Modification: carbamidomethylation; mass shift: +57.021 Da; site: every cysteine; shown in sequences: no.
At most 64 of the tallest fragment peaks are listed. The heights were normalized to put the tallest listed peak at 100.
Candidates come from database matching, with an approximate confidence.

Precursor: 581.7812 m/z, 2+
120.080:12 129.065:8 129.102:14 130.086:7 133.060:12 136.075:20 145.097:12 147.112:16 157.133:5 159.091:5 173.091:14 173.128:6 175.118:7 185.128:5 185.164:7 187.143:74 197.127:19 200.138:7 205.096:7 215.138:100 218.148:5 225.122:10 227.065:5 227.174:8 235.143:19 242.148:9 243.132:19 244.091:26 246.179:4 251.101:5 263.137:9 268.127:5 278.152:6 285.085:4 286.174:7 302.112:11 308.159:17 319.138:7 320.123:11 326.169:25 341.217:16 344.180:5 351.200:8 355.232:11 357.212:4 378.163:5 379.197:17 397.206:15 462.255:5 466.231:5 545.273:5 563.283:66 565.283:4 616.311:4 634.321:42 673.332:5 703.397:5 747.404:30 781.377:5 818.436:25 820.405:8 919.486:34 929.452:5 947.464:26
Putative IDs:
1. DQVFSMNPPK (confidence 0.80)
Observed mass: 1161.548 Da
Fragment assignments: 120.080 (F immonium); 129.102 (y1-H2O); 130.086 (y1-NH3); 147.112 (y1); 227.065 (b2-NH3); 244.091 (b2); 341.217 (y3); 673.332 (y6); 820.405 (y7)

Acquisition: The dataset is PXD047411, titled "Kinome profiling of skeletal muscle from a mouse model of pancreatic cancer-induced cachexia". Species of origin: Mus musculus. Experimental condition: strain: C57BL/6J; material: quadriceps muscle; extract: multiplexed kinase inhibitor bead enrichment. Cleavage enzyme: trypsin. MS/MS on Q Exactive HF, fragmentation by HCD.